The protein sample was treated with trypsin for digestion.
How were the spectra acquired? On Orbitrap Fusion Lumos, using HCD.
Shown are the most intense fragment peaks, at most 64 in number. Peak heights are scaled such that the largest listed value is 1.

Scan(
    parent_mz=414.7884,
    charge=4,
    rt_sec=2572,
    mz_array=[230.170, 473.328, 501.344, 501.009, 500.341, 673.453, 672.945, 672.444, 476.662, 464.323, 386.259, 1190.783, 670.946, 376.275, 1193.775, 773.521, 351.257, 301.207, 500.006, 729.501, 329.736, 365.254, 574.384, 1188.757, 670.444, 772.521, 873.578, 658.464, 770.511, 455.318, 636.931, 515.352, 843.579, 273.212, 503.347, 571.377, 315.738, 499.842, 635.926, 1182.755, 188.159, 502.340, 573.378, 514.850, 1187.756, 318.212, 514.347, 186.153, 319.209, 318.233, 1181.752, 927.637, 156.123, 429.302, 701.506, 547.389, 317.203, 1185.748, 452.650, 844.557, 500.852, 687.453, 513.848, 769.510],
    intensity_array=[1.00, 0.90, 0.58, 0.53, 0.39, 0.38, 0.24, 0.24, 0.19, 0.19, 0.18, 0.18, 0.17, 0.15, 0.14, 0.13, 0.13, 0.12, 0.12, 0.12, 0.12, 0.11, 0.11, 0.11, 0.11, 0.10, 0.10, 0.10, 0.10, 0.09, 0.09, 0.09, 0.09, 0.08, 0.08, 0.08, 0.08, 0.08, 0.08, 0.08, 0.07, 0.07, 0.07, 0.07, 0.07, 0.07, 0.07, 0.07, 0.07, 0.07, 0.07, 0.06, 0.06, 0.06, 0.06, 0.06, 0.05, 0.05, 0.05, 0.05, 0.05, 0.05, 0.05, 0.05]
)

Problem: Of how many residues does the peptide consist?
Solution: 7 residues.

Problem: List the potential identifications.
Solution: [+229.1629]-AK[+229.1629]APK[+229.1629]PK[+229.1629], 0.99

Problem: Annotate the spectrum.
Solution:
230.170 cleaved tag
473.328 y2+
464.323 y4++
376.275 y1+
301.207 b1+
729.501 b3+
329.736 b2++
365.254 b3++
658.464 b2+
455.318 y2-H2O+
273.212 a1+
499.842 y5++
927.637 y4+
701.506 a3+
452.650 y6+++

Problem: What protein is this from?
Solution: Histone H1.3 (H1-3, P16402, Homo sapiens), residues 193 to 199 (other genes whose proteins hold it: 1).